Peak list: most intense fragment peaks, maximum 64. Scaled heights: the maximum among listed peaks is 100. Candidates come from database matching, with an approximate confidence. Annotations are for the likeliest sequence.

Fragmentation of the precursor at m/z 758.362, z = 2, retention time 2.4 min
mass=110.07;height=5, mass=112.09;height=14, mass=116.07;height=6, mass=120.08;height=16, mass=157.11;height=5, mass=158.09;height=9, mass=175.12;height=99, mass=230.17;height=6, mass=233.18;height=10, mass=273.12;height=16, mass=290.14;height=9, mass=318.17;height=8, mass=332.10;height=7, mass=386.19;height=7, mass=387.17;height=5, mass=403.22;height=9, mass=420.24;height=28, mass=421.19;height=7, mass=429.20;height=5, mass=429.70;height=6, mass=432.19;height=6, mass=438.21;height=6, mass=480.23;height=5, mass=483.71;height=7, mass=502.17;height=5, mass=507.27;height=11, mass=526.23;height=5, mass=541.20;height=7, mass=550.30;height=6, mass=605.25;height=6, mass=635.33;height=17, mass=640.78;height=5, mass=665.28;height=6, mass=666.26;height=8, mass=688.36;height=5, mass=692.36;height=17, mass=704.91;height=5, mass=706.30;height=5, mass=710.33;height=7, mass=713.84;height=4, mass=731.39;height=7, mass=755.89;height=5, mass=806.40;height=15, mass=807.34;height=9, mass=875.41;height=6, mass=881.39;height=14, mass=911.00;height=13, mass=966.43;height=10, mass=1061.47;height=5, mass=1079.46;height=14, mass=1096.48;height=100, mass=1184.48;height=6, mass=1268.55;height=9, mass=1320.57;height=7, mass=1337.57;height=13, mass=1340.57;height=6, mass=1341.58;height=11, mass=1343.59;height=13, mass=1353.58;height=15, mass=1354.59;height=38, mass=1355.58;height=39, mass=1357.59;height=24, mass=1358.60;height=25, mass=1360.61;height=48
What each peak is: 1096.48 [y9] | 175.12 [y1] | 420.24 [b1] | 692.36 [b4] | 635.33 [b3] | 273.12 [y2-NH3] | 120.08 [Imm-F] | 806.40 [b5] | 112.09 [Imm-R-NH3] | 881.39 [y7] | 1079.46 [y9-NH3] | 507.27 [b2] | 966.43 [b6] | 807.34 [y6-NH3] | 290.14 [y2] | 158.09 [y1-NH3] | 421.19 [C[+57.0215]FI internal] | 332.10 [GNC[+57.0215] internal] | 710.33 [y5] | 550.30 [y4] | 432.19 [y7-H2O^2] | 157.11 [y1-H2O]
Proposed peptides: {"[+304.2071]-DSQGNC[+57.0215]FIDR": "99%"}
Formula: C56[13C]7H99N17[15N]2O22S; Calculated mass: 1514.7108 Da; Matched intensity: 50%; Bond coverage: 8 of 9; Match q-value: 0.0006; Protein's organism: Homo sapiens; Measured neutral mass: 1514.709 Da; Order not shown by the fragments: F7-I8

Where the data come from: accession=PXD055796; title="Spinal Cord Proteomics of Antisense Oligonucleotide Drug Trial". The sample analysed here came from Homo sapiens. For digestion, trypsin was used. The measurements used Orbitrap Astral as the mass spectrometer and HCD for fragmentation.